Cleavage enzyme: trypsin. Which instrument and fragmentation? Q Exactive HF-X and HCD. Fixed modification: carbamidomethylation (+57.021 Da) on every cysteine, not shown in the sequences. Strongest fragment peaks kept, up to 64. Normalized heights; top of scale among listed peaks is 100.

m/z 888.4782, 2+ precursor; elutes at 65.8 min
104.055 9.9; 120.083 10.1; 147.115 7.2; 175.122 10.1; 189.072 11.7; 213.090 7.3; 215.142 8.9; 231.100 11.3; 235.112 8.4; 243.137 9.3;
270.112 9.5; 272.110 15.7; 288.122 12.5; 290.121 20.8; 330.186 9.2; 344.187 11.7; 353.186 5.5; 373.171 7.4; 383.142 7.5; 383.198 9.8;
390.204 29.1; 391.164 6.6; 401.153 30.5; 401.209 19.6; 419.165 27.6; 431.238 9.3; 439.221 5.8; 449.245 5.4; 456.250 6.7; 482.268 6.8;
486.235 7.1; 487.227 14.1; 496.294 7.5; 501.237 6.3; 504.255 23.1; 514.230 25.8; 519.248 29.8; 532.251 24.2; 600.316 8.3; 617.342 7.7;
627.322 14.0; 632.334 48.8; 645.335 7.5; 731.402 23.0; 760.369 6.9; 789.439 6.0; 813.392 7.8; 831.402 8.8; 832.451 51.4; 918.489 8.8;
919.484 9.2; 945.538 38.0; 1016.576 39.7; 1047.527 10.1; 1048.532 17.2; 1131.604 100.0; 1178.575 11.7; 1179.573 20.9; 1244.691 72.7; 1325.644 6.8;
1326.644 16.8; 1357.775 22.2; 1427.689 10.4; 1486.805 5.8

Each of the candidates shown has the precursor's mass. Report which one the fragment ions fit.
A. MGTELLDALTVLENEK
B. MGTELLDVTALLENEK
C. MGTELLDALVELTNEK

The answer is A, MGTELLDALTVLENEK. In terms of matched b and y ions, the counts are 18 for A, 15 for B and 16 for C.

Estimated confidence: highly likely, 90%
Annotated peaks: y10+ = 1131.604, y11+ = 1244.691, y7+ = 832.451, y5+ = 632.334, y9+ = 1016.576, y8+ = 945.538, b4-H2O+ = 401.153, y4+ = 519.248, y3+ = 390.204, b4+ = 419.165, b5+ = 532.251, a5+ = 504.255, y6+ = 731.402, y12+ = 1357.775, b3+ = 290.121, internal-GTEL = 401.209, b3-H2O+ = 272.110, b6-H2O+ = 627.322, internal-GTE = 288.122, internal-TEL = 344.187, b2+ = 189.072, internal-TE = 231.100, imm(M) = 104.055, internal-GTE-H2O = 270.112, internal-EL = 243.137, internal-LT = 215.142, b8+ = 831.402, b8-H2O+ = 813.392, a6+ = 617.342, b6+ = 645.335, internal-TE-H2O = 213.090, y1+ = 147.115, b7+ = 760.369, internal-VLEN = 456.250, y4-H2O+ = 501.237